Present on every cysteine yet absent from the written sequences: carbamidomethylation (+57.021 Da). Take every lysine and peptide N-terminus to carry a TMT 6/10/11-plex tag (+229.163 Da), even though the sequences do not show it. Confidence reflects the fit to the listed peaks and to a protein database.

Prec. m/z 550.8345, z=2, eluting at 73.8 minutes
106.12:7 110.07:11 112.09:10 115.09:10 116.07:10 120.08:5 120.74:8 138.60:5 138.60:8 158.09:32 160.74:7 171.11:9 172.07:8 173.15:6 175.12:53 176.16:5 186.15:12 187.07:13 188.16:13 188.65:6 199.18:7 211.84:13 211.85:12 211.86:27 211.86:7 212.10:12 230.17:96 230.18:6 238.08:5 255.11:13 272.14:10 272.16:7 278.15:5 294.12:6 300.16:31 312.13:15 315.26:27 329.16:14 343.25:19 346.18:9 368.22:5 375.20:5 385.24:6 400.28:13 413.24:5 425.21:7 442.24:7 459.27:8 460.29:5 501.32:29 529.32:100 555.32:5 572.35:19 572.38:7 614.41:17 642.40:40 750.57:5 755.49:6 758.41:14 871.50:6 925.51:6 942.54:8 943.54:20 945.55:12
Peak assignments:
y1+: 175.12
y3+: 346.18
y4+: 459.27
y5+: 572.35
y7+: 758.41
b1+: 343.25
b2+: 400.28
b3+: 529.32
b4+: 642.40
b5+: 755.49
y1-NH3+: 158.09
y2-NH3+: 272.14
y3-NH3+: 329.16
y4-NH3+: 442.24
y5-NH3+: 555.32
a1+: 315.26
a3+: 501.32
a4+: 614.41
int. IG: 171.11
int. GN: 172.07
int. GE: 187.07
int. GEI: 300.16
int. GEII: 413.24
R-NH3 immonium: 112.09
tag ion: 230.17
Sequence: LGEIIGNR
Reliability: confident
Also possible: nothing close
PTMs: only the fixed ones; Calculated mass: 1099.6552 Da; Precursor error: -0.7 ppm; Bond coverage: 6 of 7; Precursor neutral mass: 1099.654 Da; Order not fixed by the main ion series: G6-N7

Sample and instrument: The sample was prepared from Drosophila melanogaster. Recorded for this sample: material: whole embryos; time: 3-5 h after egg laying (post-MZT); extract: iPOND streptavidin pull-down of EdU-labelled nascent chromatin; multiplexed conditions: EdU pulse and thymidine chase replicates. Digested with trypsin. The fragmentation method was HCD.